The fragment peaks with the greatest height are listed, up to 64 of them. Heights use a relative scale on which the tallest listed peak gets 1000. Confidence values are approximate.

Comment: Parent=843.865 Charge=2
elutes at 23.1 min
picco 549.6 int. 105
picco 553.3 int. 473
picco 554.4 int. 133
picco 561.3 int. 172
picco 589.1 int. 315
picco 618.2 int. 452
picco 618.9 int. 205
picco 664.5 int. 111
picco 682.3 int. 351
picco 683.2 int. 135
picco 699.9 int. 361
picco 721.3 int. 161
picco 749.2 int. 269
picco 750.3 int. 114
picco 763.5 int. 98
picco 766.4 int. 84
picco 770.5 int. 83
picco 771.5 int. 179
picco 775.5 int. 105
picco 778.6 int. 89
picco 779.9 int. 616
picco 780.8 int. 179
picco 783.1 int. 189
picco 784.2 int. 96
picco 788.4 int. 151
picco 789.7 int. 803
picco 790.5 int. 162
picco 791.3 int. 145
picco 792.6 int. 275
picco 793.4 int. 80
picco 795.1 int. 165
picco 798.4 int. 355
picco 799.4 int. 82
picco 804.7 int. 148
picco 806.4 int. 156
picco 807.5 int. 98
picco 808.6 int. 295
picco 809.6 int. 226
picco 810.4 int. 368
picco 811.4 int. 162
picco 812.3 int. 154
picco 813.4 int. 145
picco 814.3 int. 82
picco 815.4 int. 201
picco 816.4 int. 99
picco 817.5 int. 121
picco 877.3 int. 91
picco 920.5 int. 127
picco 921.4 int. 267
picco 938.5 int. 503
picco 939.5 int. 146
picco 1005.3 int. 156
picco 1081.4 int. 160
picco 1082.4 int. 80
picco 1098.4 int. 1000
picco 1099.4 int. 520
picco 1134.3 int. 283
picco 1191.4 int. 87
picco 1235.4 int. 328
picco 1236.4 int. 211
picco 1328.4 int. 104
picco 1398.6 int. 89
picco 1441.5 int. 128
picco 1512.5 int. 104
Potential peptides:
  GAC[Carbamidomethyl]YHC[Carbamidomethyl]QQEGHLAR 99%
PTMs: carbamidomethylation on C3 and carbamidomethylation on C6
Elemental formula: C68H103N25O22S2
Calculated mass: 1685.7151 Da
Intensity explained: 61%
Cleavages seen: 13 of 13
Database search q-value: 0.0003
Residues the ladder does not order: none
Assignments:
picco 549.6 int. 105 unknown
picco 553.3 int. 473 y5
picco 554.4 int. 133 y5 isotope
picco 561.3 int. 172 a5
picco 589.1 int. 315 b5
picco 618.2 int. 452 y10 2+
picco 618.9 int. 205 unknown
picco 664.5 int. 111 unknown
picco 682.3 int. 351 y6
picco 683.2 int. 135 y6 isotope
picco 699.9 int. 361 y11 2+
picco 721.3 int. 161 a6 or b12 2+
picco 749.2 int. 269 b6
picco 750.3 int. 114 b6 isotope
picco 763.5 int. 98 unknown
picco 766.4 int. 84 unknown
picco 770.5 int. 83 unknown
picco 771.5 int. 179 unknown
picco 775.5 int. 105 unknown
picco 778.6 int. 89 unknown
picco 779.9 int. 616 y12 2+
picco 780.8 int. 179 unknown
picco 783.1 int. 189 unknown
picco 784.2 int. 96 unknown
picco 788.4 int. 151 unknown
picco 789.7 int. 803 unknown
picco 790.5 int. 162 unknown
picco 791.3 int. 145 unknown
picco 792.6 int. 275 unknown
picco 793.4 int. 80 unknown
picco 795.1 int. 165 unknown
picco 798.4 int. 355 unknown
picco 799.4 int. 82 unknown
picco 804.7 int. 148 unknown
picco 806.4 int. 156 unknown
picco 807.5 int. 98 unknown
picco 808.6 int. 295 unknown
picco 809.6 int. 226 unknown
picco 810.4 int. 368 y7
picco 811.4 int. 162 y7 isotope
picco 812.3 int. 154 unknown
picco 813.4 int. 145 unknown
picco 814.3 int. 82 unknown
picco 815.4 int. 201 y13 2+
picco 816.4 int. 99 unknown
picco 817.5 int. 121 unknown
picco 877.3 int. 91 b7
picco 920.5 int. 127 unknown
picco 921.4 int. 267 y8-NH3
picco 938.5 int. 503 y8
picco 939.5 int. 146 y8 isotope
picco 1005.3 int. 156 b8
picco 1081.4 int. 160 y9-NH3
picco 1082.4 int. 80 y9-NH3 isotope
picco 1098.4 int. 1000 y9
picco 1099.4 int. 520 y9 isotope
picco 1134.3 int. 283 b9
picco 1191.4 int. 87 b10
picco 1235.4 int. 328 y10
picco 1236.4 int. 211 y10 isotope
picco 1328.4 int. 104 b11
picco 1398.6 int. 89 y11
picco 1441.5 int. 128 b12
picco 1512.5 int. 104 b13

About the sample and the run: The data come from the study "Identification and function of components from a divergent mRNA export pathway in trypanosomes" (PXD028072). The sample derives from Trypanosoma cruzi Dm28c. Sample conditions: strain: Dm28c; treatment: pull-down bait TcSub2. Protein digestion was performed with trypsin. Recorded on LTQ Orbitrap XL ETD. Fragment masses are of low resolution, good to about 0.5 m/z.